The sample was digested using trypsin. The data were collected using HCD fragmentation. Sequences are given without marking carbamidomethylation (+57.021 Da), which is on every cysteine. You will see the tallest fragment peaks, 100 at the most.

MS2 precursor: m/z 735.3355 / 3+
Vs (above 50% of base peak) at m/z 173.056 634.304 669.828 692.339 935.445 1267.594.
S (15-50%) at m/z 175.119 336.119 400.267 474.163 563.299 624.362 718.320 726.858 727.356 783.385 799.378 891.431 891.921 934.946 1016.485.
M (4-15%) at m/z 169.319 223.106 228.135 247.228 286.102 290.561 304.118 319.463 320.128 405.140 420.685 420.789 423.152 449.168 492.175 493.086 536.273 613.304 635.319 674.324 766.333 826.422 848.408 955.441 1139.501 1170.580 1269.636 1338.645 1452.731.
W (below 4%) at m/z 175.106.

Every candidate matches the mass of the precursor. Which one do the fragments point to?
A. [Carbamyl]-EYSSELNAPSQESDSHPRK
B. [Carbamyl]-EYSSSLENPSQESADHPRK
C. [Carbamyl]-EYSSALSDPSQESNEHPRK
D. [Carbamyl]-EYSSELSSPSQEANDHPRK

Option A, [Carbamyl]-EYSSELNAPSQESDSHPRK.

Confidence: 99%
Interpreted peaks: 173.056 is b1 | 228.135 is int LN | 336.119 is b2 | 400.267 is y3 | 405.140 is b3-H2O | 423.152 is b3 | 492.175 is b4-H2O | 624.362 is y5 | 634.304 is y11++ | 669.828 is y12++ | 718.320 is y13-NH3++ | 726.858 is y13++ | 727.356 is y13++ 13C | 783.385 is y14++ | 826.422 is y7 | 891.431 is y16++ | 934.946 is y17++ | 935.445 is y17++ 13C | 955.441 is y8 | 1016.485 is y18++ | 1267.594 is y11 | 1338.645 is y12